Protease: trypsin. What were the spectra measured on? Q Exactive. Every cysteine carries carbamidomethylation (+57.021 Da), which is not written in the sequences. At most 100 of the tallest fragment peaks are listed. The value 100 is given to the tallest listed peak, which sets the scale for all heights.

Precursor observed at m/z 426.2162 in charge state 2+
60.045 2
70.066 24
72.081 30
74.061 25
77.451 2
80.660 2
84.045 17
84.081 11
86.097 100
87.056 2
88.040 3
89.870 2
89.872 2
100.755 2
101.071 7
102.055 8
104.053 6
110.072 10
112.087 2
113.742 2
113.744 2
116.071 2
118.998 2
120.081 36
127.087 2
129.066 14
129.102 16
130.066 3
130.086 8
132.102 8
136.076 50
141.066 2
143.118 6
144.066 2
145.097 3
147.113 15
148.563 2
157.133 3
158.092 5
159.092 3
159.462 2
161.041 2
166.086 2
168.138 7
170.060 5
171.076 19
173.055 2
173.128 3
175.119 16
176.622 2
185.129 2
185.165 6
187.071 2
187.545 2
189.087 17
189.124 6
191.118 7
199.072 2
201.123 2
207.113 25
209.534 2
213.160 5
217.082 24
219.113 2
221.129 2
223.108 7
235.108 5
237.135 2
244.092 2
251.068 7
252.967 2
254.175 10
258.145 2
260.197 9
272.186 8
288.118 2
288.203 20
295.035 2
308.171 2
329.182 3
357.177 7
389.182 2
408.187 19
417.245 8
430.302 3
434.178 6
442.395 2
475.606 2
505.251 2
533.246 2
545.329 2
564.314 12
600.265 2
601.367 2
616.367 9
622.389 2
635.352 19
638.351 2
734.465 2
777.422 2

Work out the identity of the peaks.
175.12	y1+ +R
288.20	y2+ +L
417.25	y3+ +E
564.31	y4+ +F
635.35	y5+ +A
217.08	b2+ +TD
288.12	b3+ +A
158.09	y1-NH3+
199.07	b2-H2O+
74.06	a1+
189.09	a2+
84.05	immonium E-H2O
86.10	immonium L/I
88.04	immonium D
102.06	immonium E
112.09	immonium R-NH3
120.08	immonium F

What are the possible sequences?
- TDAFELR 0.98

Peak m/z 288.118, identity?
The peak at m/z 288.118 is the ion b3+, which here means the first 3 residues (TDA), charge 1+.